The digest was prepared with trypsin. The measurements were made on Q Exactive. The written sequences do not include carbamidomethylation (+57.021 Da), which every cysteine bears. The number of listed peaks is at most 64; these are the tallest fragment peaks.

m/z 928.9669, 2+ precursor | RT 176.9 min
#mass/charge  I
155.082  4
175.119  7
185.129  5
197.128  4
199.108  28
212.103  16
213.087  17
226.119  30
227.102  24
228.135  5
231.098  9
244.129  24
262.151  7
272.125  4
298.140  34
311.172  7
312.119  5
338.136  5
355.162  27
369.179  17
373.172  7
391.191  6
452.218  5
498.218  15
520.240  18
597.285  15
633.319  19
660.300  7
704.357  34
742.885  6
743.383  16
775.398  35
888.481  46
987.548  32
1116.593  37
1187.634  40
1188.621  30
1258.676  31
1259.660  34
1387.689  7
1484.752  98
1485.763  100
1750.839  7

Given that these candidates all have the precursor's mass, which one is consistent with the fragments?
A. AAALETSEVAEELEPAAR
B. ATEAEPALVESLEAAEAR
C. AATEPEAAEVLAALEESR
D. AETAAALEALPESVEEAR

It's C: AATEPEAAEVLAALEESR.

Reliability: near certain, 99%
Peaks accounted for:
1485.763  y14 M+1
1484.752  y14
888.481  y8
1187.634  y11
1116.593  y10
775.398  y7
298.140  int(PEA)
704.357  y6
987.548  y9
1258.676  y12
226.119  b3-H2O
199.108  int(EP-CO)
355.162  b4-H2O
244.129  b3
227.102  int(EP)
633.319  y5
520.240  y4
369.179  int(PEAA)
213.087  int(TE-H2O)
498.218  int(PEAAE)
597.285  int(PEAAEV)
231.098  int(TE)
1387.689  y13
175.119  y1
262.151  y2
373.172  b4
742.885  y14++
391.191  y3
185.129  int(LA)
452.218  b5-H2O
272.125  int(EAA)